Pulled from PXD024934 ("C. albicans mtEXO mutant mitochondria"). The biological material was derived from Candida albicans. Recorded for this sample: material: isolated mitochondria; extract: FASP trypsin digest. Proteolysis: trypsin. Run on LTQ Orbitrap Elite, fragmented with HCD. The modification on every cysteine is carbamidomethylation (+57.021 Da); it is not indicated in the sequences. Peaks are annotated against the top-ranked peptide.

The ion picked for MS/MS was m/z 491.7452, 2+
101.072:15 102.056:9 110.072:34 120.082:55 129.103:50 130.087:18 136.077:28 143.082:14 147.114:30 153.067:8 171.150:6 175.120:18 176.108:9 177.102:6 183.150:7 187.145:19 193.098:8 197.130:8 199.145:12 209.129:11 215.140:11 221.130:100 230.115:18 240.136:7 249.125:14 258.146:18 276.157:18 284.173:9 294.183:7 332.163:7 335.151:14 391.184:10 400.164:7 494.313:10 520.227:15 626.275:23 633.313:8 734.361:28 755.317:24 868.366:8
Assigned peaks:
147.114  y1
276.157  y2
391.184  y3
520.227  y4
633.313  y5
734.361  y6
249.125  b2
129.103  y1-H2O
130.087  y1-NH3
258.146  y2-H2O
332.163  b3-H2O
221.130  a2
187.145  internal-TI-CO
197.130  internal-TI-H2O
215.140  internal-TI
102.056  E immonium
120.082  F immonium
Candidate: TFTIEDEK
ID confidence: 99%
Modified residues: none
Share of listed intensity explained: 58%
Bonds covered: 6 of 7
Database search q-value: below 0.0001
Protein match: B30.2/SPRY domain-containing protein (CAALFM_C703890CA, A0A1D8PRG7)
Position in protein: 107-114
Taxon: Candida albicans
Observed mass: 981.476 Da
Order taken from the database: T1-F2